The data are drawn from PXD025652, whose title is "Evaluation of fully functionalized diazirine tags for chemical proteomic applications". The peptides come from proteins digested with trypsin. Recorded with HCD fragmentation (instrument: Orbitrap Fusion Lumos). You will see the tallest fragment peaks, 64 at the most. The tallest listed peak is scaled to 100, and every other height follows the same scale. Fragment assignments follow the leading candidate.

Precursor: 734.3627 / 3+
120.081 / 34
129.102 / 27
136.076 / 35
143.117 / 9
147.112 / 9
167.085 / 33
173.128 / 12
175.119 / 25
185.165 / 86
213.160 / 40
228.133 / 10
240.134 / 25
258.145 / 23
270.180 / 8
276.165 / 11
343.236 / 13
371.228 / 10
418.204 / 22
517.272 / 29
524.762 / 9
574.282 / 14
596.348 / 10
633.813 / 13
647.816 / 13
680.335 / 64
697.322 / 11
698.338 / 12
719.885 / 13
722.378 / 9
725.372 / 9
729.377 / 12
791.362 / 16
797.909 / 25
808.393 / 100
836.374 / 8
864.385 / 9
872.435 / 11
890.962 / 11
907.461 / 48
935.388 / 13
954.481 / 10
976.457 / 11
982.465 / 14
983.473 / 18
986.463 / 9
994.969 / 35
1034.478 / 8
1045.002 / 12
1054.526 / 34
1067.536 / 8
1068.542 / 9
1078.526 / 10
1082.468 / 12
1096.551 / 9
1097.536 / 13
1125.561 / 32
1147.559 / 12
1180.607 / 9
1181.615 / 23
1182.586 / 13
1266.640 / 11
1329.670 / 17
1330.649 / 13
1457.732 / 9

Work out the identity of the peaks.
y6+ 808.393, a2+ 185.165, y5+ 680.335, y7+ 907.461, b2+ 213.160, Y immonium 136.076, y17++ 994.969, F immonium 120.081, y8+ 1054.526, y9+ 1125.561, y4+ 517.272, y13++ 797.909, y1+ 175.119, y3+ 418.204, y11+ 1329.670, y6-NH3+ 791.362, b11++ 574.282, b12++ 647.816, b11+ 1147.559, y12++ 729.377, y15++ 890.962, b8+ 872.435, int(VQ) 228.133, y17-NH3++ 986.463, b3+ 270.180

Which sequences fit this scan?
1. IVGC[+47.9847]SVHKGFAFVQYVNER	good

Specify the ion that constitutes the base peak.
m/z 808.393, ion y6+, the last 6 residues (QYVNER), charge 1+.

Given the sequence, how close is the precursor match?
Theoretical m/z = 734.3651, thus error = -3.3 ppm.

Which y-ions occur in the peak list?
y1, y3, y4, y5, y6, y7, y8, y9, y11, y12, y13, y15 and y17.